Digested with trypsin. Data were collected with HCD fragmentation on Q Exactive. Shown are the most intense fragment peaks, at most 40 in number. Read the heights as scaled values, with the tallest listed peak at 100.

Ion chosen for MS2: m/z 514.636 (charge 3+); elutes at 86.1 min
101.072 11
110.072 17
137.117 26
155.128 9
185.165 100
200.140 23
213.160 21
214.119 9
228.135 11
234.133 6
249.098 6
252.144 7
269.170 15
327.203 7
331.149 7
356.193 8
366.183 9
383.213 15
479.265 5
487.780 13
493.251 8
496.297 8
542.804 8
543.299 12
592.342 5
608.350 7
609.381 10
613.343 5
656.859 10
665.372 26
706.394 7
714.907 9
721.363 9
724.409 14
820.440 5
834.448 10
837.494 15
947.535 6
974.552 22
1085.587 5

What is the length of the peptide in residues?
Residues: 13.

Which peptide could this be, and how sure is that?
LVNLQHLDLLNNK[+8.0142]
Match confidence: confident, 99%

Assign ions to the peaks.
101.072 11 Q immonium
110.072 17 H immonium
137.117 26 y1-H2O
155.128 9 y1
185.165 100 a2
200.140 23 int NL-CO
213.160 21 b2
214.119 9 int VN
228.135 11 int NL
234.133 6 ?
249.098 6 ?
252.144 7 y2-NH3
269.170 15 y2
327.203 7 b3
331.149 7 ?
356.193 8 int NLQ
366.183 9 y3-NH3
383.213 15 y3
479.265 5 int HLDL
487.780 13 y8 2+
493.251 8 int NLQH
496.297 8 y4
542.804 8 y9-H2O 2+
543.299 12 y9-NH3 2+
592.342 5 ?
608.350 7 y10 2+
609.381 10 y5
613.343 5 ?
656.859 10 y11-NH3 2+
665.372 26 y11 2+
706.394 7 y6-H2O
714.907 9 y12 2+
721.363 9 ?
724.409 14 y6
820.440 5 ?
834.448 10 ?
837.494 15 y7
947.535 6 ?
974.552 22 y8
1085.587 5 y9-NH3

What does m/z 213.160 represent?
You are looking at b2 at m/z 213.160, which corresponds to the first 2 residues (LV), charge 1+.

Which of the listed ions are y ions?
y1, y2, y3, y4, y5, y6, y7, y8, y10, y11 and y12.

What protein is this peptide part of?
Leucine-rich repeat-containing protein 59 (LRRC59, Q96AG4), residues 84 to 96.